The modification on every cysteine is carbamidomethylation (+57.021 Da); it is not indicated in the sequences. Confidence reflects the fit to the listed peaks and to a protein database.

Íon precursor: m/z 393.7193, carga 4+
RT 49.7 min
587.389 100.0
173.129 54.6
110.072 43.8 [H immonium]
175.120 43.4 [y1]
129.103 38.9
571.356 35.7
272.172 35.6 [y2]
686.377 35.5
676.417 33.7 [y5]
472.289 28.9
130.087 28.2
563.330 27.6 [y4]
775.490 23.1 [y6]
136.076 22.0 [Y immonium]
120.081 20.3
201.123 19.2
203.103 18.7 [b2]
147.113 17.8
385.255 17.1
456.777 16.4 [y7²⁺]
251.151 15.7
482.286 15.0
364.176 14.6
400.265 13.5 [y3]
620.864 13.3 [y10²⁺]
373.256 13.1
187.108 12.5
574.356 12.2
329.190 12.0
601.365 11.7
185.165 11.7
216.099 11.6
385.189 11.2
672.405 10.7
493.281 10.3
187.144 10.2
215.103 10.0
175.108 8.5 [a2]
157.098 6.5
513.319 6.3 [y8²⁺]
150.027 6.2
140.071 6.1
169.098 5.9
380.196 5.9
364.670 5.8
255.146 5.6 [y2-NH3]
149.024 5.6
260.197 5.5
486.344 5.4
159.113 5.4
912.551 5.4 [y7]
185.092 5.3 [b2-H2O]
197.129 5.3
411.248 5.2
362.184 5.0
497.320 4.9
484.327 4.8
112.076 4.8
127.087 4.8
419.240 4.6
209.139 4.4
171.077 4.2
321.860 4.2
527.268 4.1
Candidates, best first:
1. TTESQLHVLYKPR (0.99)
Modified residues: none; Formula: C70H114N20O21; Calculated mass: 1570.8467 Da; Error: +0.9 ppm; Intensity explained: 32%; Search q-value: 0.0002; Stretches of unproven order: S4-Q5

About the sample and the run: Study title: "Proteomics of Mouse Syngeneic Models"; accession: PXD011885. Organism(s): Mus musculus. Lysis in 100 mM sodium carbonate; 20,000 g pellet as membrane fraction solubilised in RIPA; FASP digestion with trypsin/LysC; nano-LC C18 EASY-Spray column on Q Exactive, label-free (LFQ). Recorded for this sample: strain: A20; tumor type: B cell lymphoma; extract: membrane-enriched fraction. Proteins were subjected to digestion with trypsin. These are HCD spectra acquired on Q Exactive.